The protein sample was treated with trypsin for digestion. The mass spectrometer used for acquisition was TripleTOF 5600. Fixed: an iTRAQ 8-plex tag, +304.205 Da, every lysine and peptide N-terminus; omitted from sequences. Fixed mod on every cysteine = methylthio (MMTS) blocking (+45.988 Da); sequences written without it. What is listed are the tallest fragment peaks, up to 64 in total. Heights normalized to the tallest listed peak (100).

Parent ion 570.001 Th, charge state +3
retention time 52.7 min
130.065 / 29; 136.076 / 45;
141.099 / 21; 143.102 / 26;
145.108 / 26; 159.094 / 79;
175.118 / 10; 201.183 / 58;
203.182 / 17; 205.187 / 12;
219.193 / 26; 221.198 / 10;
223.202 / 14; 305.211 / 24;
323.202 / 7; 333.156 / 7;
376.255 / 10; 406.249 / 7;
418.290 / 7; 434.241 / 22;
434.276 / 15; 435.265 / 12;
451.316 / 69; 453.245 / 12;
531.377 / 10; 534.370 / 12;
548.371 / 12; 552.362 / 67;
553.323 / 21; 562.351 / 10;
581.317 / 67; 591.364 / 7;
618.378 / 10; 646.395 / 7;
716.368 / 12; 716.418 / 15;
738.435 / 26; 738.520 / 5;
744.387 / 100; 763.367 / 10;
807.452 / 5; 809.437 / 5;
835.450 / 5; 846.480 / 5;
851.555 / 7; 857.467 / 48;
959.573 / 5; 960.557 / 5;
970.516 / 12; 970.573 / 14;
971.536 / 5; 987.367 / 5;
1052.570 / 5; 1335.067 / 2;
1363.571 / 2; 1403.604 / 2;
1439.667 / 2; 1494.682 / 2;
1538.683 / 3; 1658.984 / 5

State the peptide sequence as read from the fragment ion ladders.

From precursor m/z 570.001 and charge 3+, the neutral mass comes to 1706.981 Da.

y series from the C-terminal end, starting value H2O + H+ (19.018):
y1 451.316: +432.298 = K(+304.21)
y2 552.362: +101.046 = T
y3 738.435: +186.073 = W
From the final y ion to the full peptide (MH+): 969.55 = a gap that this step does not resolve

b ions, from the N-terminus, starting at a proton (1.007):
b2 581.317: +580.310 = possibly E + F, after taking off the terminal +304.21 (order not shown)
b3 744.387: +163.070 = Y
b4 857.467: +113.080 = L/I

b 857.467 plus y 738.435 differs from the neutral mass plus two protons by 113.09 = L/I

So far the sequence reads <gap 580.310>YLLWTK, with masses in place of the unread parts. L = Leu or Ile.

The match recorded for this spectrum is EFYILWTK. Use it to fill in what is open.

580.310 = [+304.2054]-EF (calculated 580.316)
Calculated mass 1706.986 Da; observed 1706.981 Da.

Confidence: very high
Fragment assignments: imm Y (136.076), imm W (159.094), tag ion (305.211), y1 (451.316), y2 (552.362), a2 (553.323), b2 (581.317), y3 (738.435), b3 (744.387), b4 (857.467), b5 (970.573)